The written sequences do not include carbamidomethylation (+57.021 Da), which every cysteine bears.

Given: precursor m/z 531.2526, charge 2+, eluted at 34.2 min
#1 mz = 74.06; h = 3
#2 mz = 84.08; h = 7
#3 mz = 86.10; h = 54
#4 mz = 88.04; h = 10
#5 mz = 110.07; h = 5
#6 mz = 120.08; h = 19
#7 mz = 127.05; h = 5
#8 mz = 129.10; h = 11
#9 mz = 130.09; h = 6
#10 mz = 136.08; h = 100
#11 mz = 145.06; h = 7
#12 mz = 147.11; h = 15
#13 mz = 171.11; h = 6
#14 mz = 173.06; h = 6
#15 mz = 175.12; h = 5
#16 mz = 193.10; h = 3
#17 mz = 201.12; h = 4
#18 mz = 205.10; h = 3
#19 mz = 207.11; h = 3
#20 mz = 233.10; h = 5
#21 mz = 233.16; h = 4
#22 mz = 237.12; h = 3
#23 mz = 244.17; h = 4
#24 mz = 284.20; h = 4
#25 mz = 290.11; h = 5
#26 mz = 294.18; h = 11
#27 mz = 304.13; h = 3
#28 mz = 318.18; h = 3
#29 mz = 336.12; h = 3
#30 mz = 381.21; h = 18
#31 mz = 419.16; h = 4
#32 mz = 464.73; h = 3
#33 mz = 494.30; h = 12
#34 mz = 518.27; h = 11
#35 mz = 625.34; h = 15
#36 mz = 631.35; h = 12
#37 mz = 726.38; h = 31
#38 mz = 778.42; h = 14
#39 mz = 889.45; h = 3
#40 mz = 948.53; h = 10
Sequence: DGYTMLSFK
Confidence: near certain, 99%
Modified residues: none | Chemical formula: C48H72N10O15S | Monoisotopic mass: 1060.4899 Da | Mass error: +0.7 ppm | Matched intensity: 78% | Protein match: DOMON domain-containing protein (pdam_00018267, A0A3M6UH94) | Location: 269-277 | Order taken from the database: D1-G2
Peak annotations:
#1 mz = 74.06; h = 3; id = Imm-T
#2 mz = 84.08; h = 7; id = Imm-K-NH3
#3 mz = 86.10; h = 54; id = Imm-L/I
#4 mz = 88.04; h = 10; id = a1+
#5 mz = 110.07; h = 5; id = n/a
#6 mz = 120.08; h = 19; id = Imm-F
#7 mz = 127.05; h = 5; id = n/a
#8 mz = 129.10; h = 11; id = y1-H2O+
#9 mz = 130.09; h = 6; id = y1-NH3+
#10 mz = 136.08; h = 100; id = Imm-Y
#11 mz = 145.06; h = 7; id = a2+
#12 mz = 147.11; h = 15; id = y1+
#13 mz = 171.11; h = 6; id = n/a
#14 mz = 173.06; h = 6; id = b2+
#15 mz = 175.12; h = 5; id = n/a
#16 mz = 193.10; h = 3; id = n/a
#17 mz = 201.12; h = 4; id = int. LS
#18 mz = 205.10; h = 3; id = int. TM-CO
#19 mz = 207.11; h = 3; id = n/a
#20 mz = 233.10; h = 5; id = int. TM
#21 mz = 233.16; h = 4; id = n/a
#22 mz = 237.12; h = 3; id = n/a
#23 mz = 244.17; h = 4; id = n/a
#24 mz = 284.20; h = 4; id = n/a
#25 mz = 290.11; h = 5; id = n/a
#26 mz = 294.18; h = 11; id = y2+
#27 mz = 304.13; h = 3; id = n/a
#28 mz = 318.18; h = 3; id = n/a
#29 mz = 336.12; h = 3; id = b3+
#30 mz = 381.21; h = 18; id = y3+
#31 mz = 419.16; h = 4; id = b4-H2O+
#32 mz = 464.73; h = 3; id = y8-H2O++
#33 mz = 494.30; h = 12; id = y4+
#34 mz = 518.27; h = 11; id = n/a
#35 mz = 625.34; h = 15; id = y5+
#36 mz = 631.35; h = 12; id = n/a
#37 mz = 726.38; h = 31; id = y6+
#38 mz = 778.42; h = 14; id = n/a
#39 mz = 889.45; h = 3; id = y7+
#40 mz = 948.53; h = 10; id = n/a
Likely co-fragmented peptide: IGLFINAASR (2+), giving b2+ 171.11, y1+ 175.12, b3+ 284.20, y5+ 518.27, y6+ 631.35, y7+ 778.42, y9+ 948.53

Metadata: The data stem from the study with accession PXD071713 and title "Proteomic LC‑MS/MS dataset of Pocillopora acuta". Taxon: Pocillopora acuta. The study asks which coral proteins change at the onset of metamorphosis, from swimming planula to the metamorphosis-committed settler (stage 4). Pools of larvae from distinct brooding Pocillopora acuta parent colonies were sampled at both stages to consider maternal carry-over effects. The digesting enzyme was trypsin. Fragmentation was carried out by HCD, with Q Exactive HF as the instrument.